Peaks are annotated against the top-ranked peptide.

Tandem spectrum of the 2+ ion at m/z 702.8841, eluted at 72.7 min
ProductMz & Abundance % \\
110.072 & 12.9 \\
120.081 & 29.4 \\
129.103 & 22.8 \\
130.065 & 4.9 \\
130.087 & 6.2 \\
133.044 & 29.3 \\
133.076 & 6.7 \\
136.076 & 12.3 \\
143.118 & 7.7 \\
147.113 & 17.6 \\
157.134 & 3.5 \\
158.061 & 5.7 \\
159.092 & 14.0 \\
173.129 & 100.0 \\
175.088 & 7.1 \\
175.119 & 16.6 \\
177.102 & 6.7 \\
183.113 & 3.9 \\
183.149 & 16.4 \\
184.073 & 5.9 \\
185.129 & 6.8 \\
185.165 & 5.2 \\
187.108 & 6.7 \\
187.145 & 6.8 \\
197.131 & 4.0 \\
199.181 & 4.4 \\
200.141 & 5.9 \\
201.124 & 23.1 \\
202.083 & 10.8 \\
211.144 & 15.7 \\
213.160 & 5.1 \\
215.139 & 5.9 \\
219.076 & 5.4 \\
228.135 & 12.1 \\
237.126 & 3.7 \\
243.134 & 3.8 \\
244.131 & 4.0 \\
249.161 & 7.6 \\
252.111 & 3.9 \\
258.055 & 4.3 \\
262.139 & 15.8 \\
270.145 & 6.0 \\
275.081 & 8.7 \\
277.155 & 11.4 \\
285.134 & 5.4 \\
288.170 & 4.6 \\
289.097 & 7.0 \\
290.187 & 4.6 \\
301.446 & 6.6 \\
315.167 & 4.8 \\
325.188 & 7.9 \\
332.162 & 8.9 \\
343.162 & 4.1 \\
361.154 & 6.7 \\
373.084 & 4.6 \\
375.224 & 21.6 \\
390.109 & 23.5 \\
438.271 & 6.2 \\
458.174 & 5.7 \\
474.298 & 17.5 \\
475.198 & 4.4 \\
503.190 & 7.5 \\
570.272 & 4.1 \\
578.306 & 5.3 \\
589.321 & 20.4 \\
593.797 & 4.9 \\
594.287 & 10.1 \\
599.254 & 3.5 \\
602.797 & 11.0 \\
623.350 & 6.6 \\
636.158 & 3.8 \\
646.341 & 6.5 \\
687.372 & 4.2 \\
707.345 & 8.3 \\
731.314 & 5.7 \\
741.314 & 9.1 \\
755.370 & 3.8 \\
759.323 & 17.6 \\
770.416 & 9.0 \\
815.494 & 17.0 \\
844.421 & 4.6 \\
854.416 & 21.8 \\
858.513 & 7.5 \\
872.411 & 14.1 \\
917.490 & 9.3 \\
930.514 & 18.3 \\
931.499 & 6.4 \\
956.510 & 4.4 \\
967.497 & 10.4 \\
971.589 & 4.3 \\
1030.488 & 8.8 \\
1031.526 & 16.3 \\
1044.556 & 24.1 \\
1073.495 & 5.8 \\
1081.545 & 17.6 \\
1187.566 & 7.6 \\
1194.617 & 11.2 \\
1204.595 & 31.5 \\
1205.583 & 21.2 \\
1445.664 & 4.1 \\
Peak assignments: imm F at 120.08 | y1 at 175.12 | a2 at 183.15 | b2 at 211.14 | b4 at 438.27 | y4 at 578.31 | y10++ at 646.34 | y5 at 707.35 | y6 at 854.42 | y7 at 967.50 | y8 at 1081.55 | y9 at 1194.62
Putative IDs:
1. LPLNLFEQFQR: 50%
2. LPINLFEQFQR: 50%
Observed mass: 1403.754 Da

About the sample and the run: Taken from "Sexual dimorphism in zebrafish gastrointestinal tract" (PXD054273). The sample was taken from Danio rerio. The sample: material: gastrointestinal tract. Protease: trypsin. How were the spectra acquired? On Q Exactive HF, using HCD.